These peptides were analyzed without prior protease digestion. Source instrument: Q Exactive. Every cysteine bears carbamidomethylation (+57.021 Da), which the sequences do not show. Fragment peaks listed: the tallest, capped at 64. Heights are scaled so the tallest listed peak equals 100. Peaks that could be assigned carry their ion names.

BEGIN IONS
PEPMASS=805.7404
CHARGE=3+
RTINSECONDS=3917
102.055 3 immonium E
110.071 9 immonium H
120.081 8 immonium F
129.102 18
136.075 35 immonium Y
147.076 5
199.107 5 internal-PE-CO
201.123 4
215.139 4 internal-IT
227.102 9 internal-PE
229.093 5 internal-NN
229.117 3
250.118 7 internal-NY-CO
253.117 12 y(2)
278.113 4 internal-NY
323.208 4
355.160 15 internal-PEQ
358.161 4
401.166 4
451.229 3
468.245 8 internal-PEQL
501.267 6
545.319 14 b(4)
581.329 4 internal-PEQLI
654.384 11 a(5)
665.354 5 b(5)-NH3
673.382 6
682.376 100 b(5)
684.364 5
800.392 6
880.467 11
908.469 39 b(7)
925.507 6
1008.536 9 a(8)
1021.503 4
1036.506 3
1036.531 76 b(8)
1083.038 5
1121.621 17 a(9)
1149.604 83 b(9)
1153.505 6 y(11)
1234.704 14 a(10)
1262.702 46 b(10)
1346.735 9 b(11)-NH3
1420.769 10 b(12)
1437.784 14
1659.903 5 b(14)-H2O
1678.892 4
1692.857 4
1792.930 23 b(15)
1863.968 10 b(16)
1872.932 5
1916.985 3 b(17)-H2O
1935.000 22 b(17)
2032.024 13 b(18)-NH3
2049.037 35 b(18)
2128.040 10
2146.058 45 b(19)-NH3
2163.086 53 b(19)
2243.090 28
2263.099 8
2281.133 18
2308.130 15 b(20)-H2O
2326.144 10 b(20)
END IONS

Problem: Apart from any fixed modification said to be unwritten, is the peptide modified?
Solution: No, none to report.

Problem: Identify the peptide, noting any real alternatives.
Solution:
1) RQLFHPEQLITGKEDAANNYA | 0.99

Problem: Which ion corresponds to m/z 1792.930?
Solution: The ion b(15) accounts for m/z 1792.930: the first 15 residues (RQLFHPEQLITGKED), charge 1+.

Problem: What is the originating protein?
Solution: Tubulin alpha-1A chain (Tuba1a, P68369), residues 84 to 104; the same sequence is also encoded elsewhere (other genes: 6).